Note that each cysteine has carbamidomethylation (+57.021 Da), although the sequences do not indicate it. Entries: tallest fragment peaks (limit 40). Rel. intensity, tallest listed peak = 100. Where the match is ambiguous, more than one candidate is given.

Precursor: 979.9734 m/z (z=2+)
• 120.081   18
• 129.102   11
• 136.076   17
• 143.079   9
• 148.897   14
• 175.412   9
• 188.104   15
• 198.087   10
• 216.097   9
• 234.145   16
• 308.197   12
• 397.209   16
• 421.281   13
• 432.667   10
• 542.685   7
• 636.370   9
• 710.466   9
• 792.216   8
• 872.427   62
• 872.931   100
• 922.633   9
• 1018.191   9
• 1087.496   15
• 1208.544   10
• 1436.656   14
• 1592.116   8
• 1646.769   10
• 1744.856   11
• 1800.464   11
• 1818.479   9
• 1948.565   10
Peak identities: 120.08: imm F; 129.10: y1-H2O+; 136.08: imm Y; 188.10: a2+; 198.09: b2-H2O+; 216.10: b2+; 234.15: y2+; 308.20: internal PPI; 397.21: y3+; 421.28: internal PPIL; 636.37: b6+; 872.43: y15++; 872.93: y15++ iso1; 1208.54: y10+; 1436.66: y12+; 1646.77: y14+
Shortlist:
* NTPPILDS[Formyl]DGTYFLYSK (very weak, 30%)
* NTPPILDSDGT[Formyl]YFLYSK (very weak, 5%)
Neutral mass: 1957.932 Da

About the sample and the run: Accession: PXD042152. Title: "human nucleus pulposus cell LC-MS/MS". Sample source (organism): Homo sapiens. The sample: material: nucleus pulposus cells; treatment: control IgG pull-down; extract: co-immunoprecipitate, SDS-PAGE in-gel digest. Protease: trypsin. Fragmentation by HCD; spectra measured on Q Exactive.